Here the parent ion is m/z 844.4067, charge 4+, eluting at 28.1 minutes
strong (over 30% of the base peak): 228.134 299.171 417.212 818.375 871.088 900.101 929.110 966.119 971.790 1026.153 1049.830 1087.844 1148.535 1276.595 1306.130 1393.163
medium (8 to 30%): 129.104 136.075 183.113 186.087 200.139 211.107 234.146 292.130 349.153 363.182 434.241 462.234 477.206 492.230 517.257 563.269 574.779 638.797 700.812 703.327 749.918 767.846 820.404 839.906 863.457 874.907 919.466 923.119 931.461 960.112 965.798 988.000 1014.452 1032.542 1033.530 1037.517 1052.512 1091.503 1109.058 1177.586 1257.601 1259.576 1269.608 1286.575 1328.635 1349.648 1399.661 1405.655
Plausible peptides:
#1 INAYQSSPC[Carbamidomethyl]HIELILTEEQDNVEKAEESK	99%
Mods: carbamidomethylation on C9; Precursor error: -0.2 ppm; Precursor neutral mass: 3373.598 Da
Assigned peaks: 136.075 (immonium Y), 186.087 (internal NA), 200.139 (a2), 211.107 (b2-NH3), 228.134 (b2), 234.146 (y2), 292.130 (internal YQ), 299.171 (b3), 349.153 (internal NAY), 363.182 (y3), 434.241 (a4), 462.234 (b4), 477.206 (internal NAYQ), 492.230 (y4), 517.257 (y9++), 563.269 (y5), 574.779 (y10++), 638.797 (y11++), 700.812 (b12++), 703.327 (y12++), 767.846 (y13++), 818.375 (y14++), 820.404 (y7), 839.906 (parent-H2O++++), 871.088 (y22+++), 874.907 (y15++), 900.101 (y23+++), 919.466 (y8), 929.110 (y24+++), 931.461 (y16++), 971.790 (y25+++), 988.000 (y17++), 1026.153 (y26+++), 1033.530 (y9), 1049.830 (y27+++), 1052.512 (y18++), 1087.844 (y28+++), 1109.058 (y19++), 1148.535 (y10), 1177.586 (y20++), 1257.601 (y21++), 1259.576 (y11-NH3), 1269.608 (b22-NH3++), 1276.595 (y11), 1306.130 (y22++), 1349.648 (y23++), 1393.163 (y24++), 1405.655 (y12)

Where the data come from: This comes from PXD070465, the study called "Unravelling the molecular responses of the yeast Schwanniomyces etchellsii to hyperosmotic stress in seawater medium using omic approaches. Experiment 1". Sample conditions: organism: Schwanniomyces etchellsii; strain: CECT 11406; material: yeast cells. The peptides result from digestion with trypsin. Run on TripleTOF 6600+.